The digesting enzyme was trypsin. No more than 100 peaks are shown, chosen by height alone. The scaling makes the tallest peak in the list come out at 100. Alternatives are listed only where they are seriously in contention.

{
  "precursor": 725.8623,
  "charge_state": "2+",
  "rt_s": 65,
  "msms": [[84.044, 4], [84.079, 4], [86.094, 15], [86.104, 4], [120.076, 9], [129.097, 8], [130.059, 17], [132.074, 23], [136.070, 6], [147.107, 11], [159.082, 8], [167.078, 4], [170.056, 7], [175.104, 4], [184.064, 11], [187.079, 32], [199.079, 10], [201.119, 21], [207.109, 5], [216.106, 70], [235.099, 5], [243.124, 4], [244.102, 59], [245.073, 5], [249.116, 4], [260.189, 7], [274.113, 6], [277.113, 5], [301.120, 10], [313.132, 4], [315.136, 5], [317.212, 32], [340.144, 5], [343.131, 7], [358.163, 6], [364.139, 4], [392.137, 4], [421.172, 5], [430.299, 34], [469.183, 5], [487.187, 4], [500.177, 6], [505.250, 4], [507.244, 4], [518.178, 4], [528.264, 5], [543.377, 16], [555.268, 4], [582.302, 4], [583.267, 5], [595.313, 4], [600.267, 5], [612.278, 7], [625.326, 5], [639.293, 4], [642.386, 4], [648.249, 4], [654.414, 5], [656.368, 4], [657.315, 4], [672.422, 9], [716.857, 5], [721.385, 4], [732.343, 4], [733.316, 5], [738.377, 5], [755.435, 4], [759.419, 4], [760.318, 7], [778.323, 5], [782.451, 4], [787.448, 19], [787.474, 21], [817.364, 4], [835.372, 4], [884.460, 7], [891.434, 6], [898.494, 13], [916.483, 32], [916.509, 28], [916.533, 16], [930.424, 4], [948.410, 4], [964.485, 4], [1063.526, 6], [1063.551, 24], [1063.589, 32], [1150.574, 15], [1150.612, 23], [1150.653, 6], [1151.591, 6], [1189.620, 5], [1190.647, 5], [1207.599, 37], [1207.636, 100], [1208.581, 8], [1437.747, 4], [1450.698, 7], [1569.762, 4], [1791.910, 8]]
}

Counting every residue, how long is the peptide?
13 amino acid residues.

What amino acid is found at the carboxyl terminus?
Residue: lysine (K).

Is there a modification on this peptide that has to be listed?
Modifications to report: none.

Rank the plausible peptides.
GWGSFEDELLGLK (confidence 0.99)

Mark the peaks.
mz,ion
1207.636,y_11
244.102,b_2
430.299,y_4
317.212,y_3
916.509,y_8
1063.551,y_9
1150.612,y_10
787.448,y_7
543.377,y_5
86.094,immonium L/I
898.494,y_8-H2O
672.422,y_6
1450.698,parent
260.189,y_2
1189.620,y_11-H2O
654.414,y_6-H2O
716.857,parent-H2O++
84.079,immonium K-NH3
595.313,y_11-H2O++
84.044,immonium E-H2O

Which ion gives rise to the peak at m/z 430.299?
m/z 430.299 is assigned as y_4, that is, the last 4 residues (LGLK), charge 1+.

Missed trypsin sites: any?
None were missed.

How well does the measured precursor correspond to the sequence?
Calculation gives m/z 725.8643, hence an error of -2.7 ppm.

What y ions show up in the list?
y2, y3, y4, y5, y6, y7, y8, y9, y10 and y11.